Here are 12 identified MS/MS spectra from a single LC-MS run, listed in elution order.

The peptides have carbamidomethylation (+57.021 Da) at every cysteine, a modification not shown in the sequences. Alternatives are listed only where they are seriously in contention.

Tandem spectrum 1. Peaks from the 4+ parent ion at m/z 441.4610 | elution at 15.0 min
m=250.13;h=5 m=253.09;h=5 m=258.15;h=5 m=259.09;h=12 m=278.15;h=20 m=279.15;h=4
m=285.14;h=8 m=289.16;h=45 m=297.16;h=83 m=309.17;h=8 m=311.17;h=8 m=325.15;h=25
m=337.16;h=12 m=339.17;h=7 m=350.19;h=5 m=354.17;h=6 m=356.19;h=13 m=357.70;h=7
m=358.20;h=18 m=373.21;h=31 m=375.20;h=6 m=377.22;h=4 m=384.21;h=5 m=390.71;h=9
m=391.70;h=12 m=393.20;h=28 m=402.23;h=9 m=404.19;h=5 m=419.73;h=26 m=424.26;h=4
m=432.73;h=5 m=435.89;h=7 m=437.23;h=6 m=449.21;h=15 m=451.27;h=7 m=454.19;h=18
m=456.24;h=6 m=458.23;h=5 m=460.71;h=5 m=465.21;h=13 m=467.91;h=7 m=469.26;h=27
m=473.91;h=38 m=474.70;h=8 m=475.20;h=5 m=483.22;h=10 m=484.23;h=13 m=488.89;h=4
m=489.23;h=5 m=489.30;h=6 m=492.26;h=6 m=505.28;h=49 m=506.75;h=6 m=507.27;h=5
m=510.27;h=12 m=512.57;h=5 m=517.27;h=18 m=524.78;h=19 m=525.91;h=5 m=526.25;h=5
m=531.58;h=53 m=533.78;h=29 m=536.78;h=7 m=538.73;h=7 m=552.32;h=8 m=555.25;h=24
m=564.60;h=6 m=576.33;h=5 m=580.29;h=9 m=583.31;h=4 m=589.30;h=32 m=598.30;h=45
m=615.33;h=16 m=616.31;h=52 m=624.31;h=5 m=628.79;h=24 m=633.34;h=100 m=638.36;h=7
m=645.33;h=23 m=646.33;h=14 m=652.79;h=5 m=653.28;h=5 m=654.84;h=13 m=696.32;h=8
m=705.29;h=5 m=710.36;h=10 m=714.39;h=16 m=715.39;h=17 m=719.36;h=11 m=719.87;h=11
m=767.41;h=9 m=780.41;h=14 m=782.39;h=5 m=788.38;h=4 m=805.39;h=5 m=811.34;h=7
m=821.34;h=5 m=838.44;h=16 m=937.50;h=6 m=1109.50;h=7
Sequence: AVGAAHFPDDHQLDNR
Match confidence: 0.99
Not ruled out: n/a
Interpreted peaks:
* 289.16 = y2
* 404.19 = y3
* 517.27 = y4
* 645.33 = y5
* 782.39 = y6
* 391.70 = y6++
* 449.21 = y7++
* 1109.50 = y9
* 555.25 = y9++
* 628.79 = y10++
* 465.21 = y11+++
* 488.89 = y12+++
* 512.57 = y13+++
* 531.58 = y14+++
* 564.60 = y15+++
* 507.27 = b6
* 489.23 = y12+++ 13C

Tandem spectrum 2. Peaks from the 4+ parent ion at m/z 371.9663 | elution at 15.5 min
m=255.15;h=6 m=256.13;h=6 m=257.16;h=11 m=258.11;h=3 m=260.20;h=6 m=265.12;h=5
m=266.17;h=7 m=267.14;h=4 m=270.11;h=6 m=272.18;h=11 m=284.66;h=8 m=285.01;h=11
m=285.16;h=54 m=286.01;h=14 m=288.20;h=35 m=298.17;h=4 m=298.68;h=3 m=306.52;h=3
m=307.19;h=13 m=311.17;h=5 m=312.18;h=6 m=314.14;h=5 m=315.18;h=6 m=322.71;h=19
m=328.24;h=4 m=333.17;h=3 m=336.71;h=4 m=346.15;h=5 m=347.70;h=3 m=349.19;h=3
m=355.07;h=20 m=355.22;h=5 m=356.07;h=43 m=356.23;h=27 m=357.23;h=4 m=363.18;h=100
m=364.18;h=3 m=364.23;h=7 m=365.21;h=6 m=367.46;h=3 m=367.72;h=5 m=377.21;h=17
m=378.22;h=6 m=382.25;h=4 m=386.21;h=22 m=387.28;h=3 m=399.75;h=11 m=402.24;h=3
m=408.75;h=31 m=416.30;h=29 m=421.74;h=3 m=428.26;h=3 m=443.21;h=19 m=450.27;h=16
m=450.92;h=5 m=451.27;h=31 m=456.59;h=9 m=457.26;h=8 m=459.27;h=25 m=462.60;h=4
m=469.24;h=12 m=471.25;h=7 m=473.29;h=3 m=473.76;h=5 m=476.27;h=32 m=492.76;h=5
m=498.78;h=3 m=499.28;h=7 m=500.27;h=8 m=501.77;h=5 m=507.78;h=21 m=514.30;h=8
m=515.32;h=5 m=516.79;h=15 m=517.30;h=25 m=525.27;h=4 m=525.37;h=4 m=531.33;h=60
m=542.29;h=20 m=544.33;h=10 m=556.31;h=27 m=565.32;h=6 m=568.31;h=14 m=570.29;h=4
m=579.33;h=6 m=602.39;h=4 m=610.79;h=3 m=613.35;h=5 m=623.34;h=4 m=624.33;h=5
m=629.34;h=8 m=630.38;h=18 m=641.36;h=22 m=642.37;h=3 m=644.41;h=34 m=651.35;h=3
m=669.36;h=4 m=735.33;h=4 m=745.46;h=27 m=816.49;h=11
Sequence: VKGAPDTATLDKLR
Match confidence: 0.99
Not ruled out: n/a
Interpreted peaks:
* 288.20 = y2
* 416.30 = y3
* 531.33 = y4
* 266.17 = y4++
* 644.41 = y5
* 322.71 = y5++
* 745.46 = y6
* 816.49 = y7
* 408.75 = y7++
* 459.27 = y8++
* 306.52 = y8+++
* 516.79 = y9++
* 565.32 = y10++
* 377.21 = y10+++
* 629.34 = y12++
* 315.18 = y12++++
* 462.60 = y13+++
* 356.23 = b4
* 568.31 = b6
* 284.66 = b6++
* 669.36 = b7
* 257.16 = y4-H2O++
* 364.23 = y6-H2O++
* 399.75 = y7-H2O++
* 450.27 = y8-H2O++
* 507.78 = y9-H2O++
* 556.31 = y10-H2O++
* 651.35 = b7-H2O
* 328.24 = a4
* 367.46 = precursor-H2O++++
* 314.14 = internal PDT
Probably mixed in: GLKENVIMGR, charge 3, m/z 372.88; its peaks: y3 363.18, y4 476.27, b5 542.29, b6 641.36

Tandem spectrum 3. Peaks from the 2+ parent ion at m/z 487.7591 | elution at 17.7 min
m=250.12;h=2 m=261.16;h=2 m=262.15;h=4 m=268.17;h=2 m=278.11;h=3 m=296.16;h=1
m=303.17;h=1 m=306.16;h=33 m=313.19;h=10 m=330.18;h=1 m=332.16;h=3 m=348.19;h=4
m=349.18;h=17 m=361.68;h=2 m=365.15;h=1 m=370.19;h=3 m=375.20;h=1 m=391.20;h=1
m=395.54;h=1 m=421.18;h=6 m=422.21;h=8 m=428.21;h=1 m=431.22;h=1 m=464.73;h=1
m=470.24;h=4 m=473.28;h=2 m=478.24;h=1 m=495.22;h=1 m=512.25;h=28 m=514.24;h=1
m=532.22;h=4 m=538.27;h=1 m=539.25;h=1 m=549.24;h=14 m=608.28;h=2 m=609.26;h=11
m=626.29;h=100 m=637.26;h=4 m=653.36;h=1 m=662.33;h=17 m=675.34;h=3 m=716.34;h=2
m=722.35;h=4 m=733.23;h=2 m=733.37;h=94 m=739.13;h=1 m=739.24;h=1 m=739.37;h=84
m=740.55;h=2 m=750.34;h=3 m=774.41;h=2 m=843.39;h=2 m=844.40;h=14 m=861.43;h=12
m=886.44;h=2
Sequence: LQALQDMR
Match confidence: 0.99
Not ruled out: n/a
Interpreted peaks:
* 306.16 = y2
* 421.18 = y3
* 549.24 = y4
* 662.33 = y5
* 733.37 = y6
* 861.43 = y7
* 431.22 = y7++
* 313.19 = b3
* 532.22 = y4-NH3
* 716.34 = y6-NH3
* 844.40 = y7-NH3
* 422.21 = y7-H2O++
* 296.16 = b3-NH3
* 428.21 = internal ALQD
Probably mixed in: SFINYSSR, charge 2, m/z 487.24; its peaks: y2 262.15, b3 348.19, y3 349.18, y4 512.25, y5 626.29, y6 739.37, y7 886.44

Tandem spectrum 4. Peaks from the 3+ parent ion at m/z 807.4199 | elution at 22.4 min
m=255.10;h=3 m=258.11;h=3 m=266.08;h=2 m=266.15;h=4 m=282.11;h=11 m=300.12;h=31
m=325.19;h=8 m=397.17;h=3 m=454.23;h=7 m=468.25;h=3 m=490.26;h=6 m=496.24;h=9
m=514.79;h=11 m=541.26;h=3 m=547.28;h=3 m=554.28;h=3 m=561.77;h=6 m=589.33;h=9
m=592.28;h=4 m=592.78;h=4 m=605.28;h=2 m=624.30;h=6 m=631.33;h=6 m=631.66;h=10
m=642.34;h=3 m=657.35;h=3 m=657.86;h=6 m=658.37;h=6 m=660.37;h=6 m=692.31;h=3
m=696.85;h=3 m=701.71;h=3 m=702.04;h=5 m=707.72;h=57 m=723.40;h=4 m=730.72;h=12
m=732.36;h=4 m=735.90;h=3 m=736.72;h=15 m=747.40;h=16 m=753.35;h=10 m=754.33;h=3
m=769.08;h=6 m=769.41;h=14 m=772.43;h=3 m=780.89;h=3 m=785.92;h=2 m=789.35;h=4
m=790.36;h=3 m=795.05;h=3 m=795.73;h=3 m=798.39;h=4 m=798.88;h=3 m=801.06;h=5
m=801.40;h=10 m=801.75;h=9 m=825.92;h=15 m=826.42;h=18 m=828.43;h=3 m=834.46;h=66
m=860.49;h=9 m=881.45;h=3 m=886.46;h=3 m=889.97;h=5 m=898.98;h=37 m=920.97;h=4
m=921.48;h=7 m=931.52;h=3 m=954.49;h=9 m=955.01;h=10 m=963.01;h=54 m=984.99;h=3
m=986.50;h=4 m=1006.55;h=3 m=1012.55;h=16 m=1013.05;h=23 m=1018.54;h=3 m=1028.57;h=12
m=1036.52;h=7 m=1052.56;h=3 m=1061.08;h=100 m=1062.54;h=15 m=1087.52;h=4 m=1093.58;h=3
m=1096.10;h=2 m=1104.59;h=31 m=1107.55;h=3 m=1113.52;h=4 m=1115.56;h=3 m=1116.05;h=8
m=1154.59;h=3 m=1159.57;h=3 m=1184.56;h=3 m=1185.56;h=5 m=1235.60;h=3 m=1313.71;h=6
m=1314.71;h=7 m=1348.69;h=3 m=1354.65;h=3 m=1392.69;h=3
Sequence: DPSPVQEPTRPSTPALSAVSVER
Match confidence: 0.99
Not ruled out: n/a
Interpreted peaks:
* 490.26 = y4
* 589.33 = y5
* 660.37 = y6
* 747.40 = y7
* 860.49 = y8
* 931.52 = y9
* 1028.57 = y10
* 514.79 = y10++
* 1313.71 = y13
* 657.35 = y13++
* 785.92 = y15++
* 834.46 = y16++
* 898.98 = y17++
* 963.01 = y18++
* 1012.55 = y19++
* 1061.08 = y20++
* 707.72 = y20+++
* 1104.59 = y21++
* 736.72 = y21+++
* 769.08 = y22+++
* 300.12 = b3
* 397.17 = b4
* 496.24 = b5
* 624.30 = b6
* 753.35 = b7
* 1107.55 = b10
* 554.28 = b10++
* 1392.69 = b13
* 696.85 = b13++
* 780.89 = b15++
* 889.97 = y17-H2O++
* 954.49 = y18-NH3++
* 1052.56 = y20-NH3++
* 282.11 = b3-H2O
* 828.43 = b16-H2O++
* 468.25 = a5
* 801.75 = precursor-NH3+++
* 258.11 = internal QE
* 325.19 = internal PVQ
* 454.23 = internal PVQE
* 769.41 = y22+++ 13C
* 1013.05 = y19++ 13C
* 1314.71 = y13 13C

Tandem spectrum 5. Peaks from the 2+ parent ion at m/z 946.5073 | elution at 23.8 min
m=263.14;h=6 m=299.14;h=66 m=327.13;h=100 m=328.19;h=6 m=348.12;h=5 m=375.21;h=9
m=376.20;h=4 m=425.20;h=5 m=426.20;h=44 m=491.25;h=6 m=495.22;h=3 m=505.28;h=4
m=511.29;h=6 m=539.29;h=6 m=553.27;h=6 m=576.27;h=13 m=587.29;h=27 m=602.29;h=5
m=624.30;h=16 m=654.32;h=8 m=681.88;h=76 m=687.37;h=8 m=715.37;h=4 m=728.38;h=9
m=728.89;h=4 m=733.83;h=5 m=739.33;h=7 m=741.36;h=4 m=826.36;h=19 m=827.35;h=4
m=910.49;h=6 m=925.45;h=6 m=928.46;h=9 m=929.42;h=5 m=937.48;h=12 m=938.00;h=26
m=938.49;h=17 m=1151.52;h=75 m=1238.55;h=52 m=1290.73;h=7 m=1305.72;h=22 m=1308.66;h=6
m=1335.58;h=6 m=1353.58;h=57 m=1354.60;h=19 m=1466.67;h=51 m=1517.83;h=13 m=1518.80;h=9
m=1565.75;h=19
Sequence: AFRPDAVAIHVLPESGGR
Match confidence: 0.90
Not ruled out: n/a
Interpreted peaks:
* 376.20 = y4
* 602.29 = y6
* 715.37 = y7
* 1305.72 = y13
* 1517.83 = y15
* 375.21 = b3
* 587.29 = b5
* 1290.73 = b12
* 938.00 = precursor-NH3++
Probably mixed in: YYVLDSPEVSDAQYDK, charge 2, m/z 946.44; its peaks: b2 327.13, b3 426.20, b4 539.29, y5 624.30, b5 654.32, y6 739.33, y7 826.36, y10 1151.52, y11 1238.55, y12 1353.58, y13 1466.67

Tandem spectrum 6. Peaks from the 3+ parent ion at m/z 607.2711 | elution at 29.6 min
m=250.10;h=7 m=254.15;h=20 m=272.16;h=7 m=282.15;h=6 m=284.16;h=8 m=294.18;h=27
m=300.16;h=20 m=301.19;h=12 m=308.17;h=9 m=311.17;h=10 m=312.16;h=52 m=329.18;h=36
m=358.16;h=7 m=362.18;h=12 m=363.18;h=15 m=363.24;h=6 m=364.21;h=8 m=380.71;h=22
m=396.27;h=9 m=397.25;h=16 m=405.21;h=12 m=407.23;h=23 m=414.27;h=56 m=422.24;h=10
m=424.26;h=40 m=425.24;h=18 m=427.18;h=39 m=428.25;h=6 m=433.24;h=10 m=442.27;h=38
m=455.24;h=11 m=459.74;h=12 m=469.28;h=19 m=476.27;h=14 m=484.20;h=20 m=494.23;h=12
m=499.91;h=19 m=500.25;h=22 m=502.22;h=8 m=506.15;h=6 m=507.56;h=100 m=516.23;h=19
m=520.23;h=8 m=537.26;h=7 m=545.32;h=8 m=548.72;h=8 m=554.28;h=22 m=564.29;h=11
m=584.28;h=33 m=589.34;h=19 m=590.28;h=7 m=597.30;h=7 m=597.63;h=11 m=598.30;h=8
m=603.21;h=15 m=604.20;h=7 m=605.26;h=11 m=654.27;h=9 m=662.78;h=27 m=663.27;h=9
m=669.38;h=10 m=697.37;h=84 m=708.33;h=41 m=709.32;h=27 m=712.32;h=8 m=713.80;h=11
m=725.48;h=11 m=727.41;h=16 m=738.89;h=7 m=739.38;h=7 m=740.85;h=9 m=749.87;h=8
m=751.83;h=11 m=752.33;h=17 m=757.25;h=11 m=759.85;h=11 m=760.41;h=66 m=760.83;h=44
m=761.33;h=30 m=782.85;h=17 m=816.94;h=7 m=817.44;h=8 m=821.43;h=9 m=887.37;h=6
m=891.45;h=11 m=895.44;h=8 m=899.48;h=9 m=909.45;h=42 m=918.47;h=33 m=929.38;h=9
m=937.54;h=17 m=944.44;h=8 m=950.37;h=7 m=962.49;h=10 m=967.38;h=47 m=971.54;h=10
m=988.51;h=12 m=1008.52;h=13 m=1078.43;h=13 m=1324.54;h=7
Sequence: TFAEDYMAMPVMTGQK
Match confidence: 0.90
Not ruled out: n/a
Interpreted peaks:
* 433.24 = y4
* 564.29 = y5
* 760.41 = y7
* 380.71 = y7++
* 891.45 = y8
* 962.49 = y9
* 929.38 = b8

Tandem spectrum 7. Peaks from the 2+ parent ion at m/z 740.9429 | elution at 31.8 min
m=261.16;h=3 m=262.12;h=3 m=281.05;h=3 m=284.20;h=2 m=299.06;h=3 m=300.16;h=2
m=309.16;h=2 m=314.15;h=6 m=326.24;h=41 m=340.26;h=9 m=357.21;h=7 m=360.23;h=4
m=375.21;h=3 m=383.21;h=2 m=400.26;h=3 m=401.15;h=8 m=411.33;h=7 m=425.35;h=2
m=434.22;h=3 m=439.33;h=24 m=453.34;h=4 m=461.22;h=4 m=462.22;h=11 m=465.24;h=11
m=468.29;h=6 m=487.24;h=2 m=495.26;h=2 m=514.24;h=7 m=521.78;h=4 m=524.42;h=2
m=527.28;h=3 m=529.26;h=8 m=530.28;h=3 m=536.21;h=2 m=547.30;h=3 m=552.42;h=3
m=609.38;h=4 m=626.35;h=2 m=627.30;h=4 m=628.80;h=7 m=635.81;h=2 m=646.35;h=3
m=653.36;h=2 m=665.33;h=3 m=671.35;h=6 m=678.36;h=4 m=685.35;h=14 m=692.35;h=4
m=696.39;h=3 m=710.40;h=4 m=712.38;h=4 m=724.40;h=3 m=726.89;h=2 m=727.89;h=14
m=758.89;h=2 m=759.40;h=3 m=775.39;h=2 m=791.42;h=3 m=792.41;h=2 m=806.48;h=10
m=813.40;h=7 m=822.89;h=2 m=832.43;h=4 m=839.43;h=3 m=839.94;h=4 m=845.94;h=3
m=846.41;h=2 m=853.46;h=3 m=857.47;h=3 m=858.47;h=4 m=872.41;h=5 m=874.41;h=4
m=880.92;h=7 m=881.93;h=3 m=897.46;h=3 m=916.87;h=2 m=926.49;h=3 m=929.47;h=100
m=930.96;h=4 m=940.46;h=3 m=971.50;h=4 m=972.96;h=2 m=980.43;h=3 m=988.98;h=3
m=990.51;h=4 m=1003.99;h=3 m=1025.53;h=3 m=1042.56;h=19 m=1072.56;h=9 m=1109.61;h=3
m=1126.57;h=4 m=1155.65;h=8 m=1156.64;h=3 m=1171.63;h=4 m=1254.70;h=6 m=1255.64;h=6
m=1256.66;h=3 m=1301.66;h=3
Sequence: LIVLLPGEAETVAR
Match confidence: 0.99
Not ruled out: n/a
Interpreted peaks:
* 646.35 = y6
* 775.39 = y7
* 832.43 = y8
* 929.47 = y9
* 465.24 = y9++
* 1042.56 = y10
* 521.78 = y10++
* 1155.65 = y11
* 1254.70 = y12
* 326.24 = b3
* 439.33 = b4
* 552.42 = b5
* 1025.53 = y10-NH3
* 411.33 = a4
* 524.42 = a5

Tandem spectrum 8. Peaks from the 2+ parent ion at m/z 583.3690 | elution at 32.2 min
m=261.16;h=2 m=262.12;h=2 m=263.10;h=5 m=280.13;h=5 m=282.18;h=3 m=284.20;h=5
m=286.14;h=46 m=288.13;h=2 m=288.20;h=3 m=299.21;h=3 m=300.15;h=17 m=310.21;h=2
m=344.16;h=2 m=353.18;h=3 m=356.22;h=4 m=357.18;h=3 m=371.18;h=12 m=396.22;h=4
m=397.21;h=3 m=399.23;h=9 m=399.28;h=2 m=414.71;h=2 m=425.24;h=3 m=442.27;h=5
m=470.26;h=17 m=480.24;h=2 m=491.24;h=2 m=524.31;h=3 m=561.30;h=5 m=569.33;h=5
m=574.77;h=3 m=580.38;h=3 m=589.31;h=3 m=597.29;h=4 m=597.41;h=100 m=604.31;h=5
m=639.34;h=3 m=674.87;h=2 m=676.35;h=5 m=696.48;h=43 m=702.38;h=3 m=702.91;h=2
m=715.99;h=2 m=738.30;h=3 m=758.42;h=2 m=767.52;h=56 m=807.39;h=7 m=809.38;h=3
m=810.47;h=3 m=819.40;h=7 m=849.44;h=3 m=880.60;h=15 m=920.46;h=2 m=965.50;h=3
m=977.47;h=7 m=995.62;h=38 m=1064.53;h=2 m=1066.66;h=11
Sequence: VADLAVPVLIR
Match confidence: 0.99
Not ruled out: n/a
Interpreted peaks:
* 288.20 = y2
* 597.41 = y5
* 299.21 = y5++
* 696.48 = y6
* 767.52 = y7
* 880.60 = y8
* 995.62 = y9
* 1066.66 = y10
* 286.14 = b3
* 470.26 = b5
* 569.33 = b6
* 580.38 = y5-NH3
* 442.27 = a5
* 284.20 = internal LAV
* 300.15 = internal ADL
* 310.21 = internal PVL

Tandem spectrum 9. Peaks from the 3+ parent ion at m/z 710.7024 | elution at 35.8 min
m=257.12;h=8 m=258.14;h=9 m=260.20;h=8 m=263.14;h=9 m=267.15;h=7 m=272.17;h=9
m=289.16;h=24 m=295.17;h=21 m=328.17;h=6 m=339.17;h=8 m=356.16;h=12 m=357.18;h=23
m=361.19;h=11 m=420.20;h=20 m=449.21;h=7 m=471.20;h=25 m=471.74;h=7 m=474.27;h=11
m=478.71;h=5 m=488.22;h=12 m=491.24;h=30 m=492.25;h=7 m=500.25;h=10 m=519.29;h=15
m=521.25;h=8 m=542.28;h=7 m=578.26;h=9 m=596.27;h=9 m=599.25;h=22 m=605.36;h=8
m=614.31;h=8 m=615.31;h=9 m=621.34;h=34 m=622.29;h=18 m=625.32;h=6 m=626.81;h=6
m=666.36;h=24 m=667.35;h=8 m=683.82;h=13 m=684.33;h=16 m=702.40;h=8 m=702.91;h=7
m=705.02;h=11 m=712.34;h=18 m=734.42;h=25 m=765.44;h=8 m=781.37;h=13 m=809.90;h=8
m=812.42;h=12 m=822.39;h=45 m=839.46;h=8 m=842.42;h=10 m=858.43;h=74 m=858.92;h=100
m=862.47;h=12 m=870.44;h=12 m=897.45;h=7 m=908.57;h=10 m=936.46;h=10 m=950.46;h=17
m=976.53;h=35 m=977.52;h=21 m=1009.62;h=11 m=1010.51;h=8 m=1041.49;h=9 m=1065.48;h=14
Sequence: ATQQAGLDANALNQLFLDAR
Match confidence: 0.90
Not ruled out: n/a
Interpreted peaks:
* 361.19 = y3
* 474.27 = y4
* 621.34 = y5
* 734.42 = y6
* 862.47 = y7
* 976.53 = y8
* 500.25 = b5
* 1041.49 = b11
* 705.02 = precursor-NH3+++

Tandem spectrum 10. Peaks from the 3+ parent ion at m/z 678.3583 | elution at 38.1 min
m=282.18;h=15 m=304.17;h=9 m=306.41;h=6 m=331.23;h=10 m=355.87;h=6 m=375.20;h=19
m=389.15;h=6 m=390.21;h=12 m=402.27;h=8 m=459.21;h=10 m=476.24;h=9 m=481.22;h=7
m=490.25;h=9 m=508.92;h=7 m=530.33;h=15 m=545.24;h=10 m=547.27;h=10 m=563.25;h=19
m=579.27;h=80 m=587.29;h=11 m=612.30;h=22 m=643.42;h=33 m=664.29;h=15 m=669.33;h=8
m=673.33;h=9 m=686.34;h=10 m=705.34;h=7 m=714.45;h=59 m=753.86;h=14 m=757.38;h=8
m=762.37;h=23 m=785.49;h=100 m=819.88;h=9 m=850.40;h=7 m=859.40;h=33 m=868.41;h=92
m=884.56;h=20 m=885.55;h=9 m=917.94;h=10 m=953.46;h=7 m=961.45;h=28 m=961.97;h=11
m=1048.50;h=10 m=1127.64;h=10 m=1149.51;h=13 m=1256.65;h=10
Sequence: GDFSGVTLEDQVAALQALAK
Match confidence: 0.99
Not ruled out: n/a
Interpreted peaks:
* 331.23 = y3
* 402.27 = y4
* 530.33 = y5
* 643.42 = y6
* 714.45 = y7
* 785.49 = y8
* 884.56 = y9
* 1127.64 = y11
* 563.25 = b6
* 664.29 = b7
* 1149.51 = b11
* 389.15 = b4-H2O
* 545.24 = b6-H2O
* 459.21 = internal TLED

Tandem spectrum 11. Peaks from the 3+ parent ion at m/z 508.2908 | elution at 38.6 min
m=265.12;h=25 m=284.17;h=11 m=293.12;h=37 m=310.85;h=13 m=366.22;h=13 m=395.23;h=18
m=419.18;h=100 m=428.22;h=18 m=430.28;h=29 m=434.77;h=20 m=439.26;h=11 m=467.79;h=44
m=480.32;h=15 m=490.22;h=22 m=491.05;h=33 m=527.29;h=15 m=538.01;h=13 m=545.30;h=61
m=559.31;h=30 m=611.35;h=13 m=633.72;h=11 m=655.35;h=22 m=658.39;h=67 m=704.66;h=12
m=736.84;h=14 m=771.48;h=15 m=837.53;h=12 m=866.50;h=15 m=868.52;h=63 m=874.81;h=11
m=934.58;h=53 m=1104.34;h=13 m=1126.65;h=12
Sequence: AGALDVQPLLDALAR
Match confidence: 0.99
Not ruled out: n/a
Interpreted peaks:
* 430.28 = y4
* 545.30 = y5
* 658.39 = y6
* 771.48 = y7
* 868.52 = y8
* 434.77 = y8++
* 428.22 = b5
* 527.29 = b6
* 655.35 = b7
* 439.26 = internal PLLD

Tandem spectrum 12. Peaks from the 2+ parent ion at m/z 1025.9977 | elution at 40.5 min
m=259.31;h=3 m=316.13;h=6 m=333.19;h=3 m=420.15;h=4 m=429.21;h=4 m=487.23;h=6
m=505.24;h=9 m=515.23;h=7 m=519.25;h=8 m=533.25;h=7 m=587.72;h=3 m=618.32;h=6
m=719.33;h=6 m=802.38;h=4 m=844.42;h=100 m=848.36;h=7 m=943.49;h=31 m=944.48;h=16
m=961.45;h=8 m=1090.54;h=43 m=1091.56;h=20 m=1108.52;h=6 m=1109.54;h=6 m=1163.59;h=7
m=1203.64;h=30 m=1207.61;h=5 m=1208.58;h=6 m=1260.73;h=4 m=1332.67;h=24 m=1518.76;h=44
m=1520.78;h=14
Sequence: MGSSGIWELFVPEVGEGTR
Match confidence: 0.99
Not ruled out: n/a
Interpreted peaks:
* 333.19 = y3
* 519.25 = y5
* 618.32 = y6
* 844.42 = y8
* 943.49 = y9
* 1090.54 = y10
* 1203.64 = y11
* 1332.67 = y12
* 1518.76 = y13
* 420.15 = b5
* 533.25 = b6
* 719.33 = b7
* 848.36 = b8
* 961.45 = b9
* 1108.52 = b10
* 515.23 = b6-H2O
* 505.24 = a6
* 316.13 = internal WE

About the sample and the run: The sample was sourced from Myxococcus xanthus DK 1622. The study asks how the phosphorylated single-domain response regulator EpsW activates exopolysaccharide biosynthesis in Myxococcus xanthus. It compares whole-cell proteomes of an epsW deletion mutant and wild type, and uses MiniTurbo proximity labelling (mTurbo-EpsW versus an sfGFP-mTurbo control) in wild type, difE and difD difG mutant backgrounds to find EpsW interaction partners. Sample details: strain: DK1622 background; material: cells. The sample was digested using trypsin. Spectra from Orbitrap Exploris 480, fragmentation method HCD.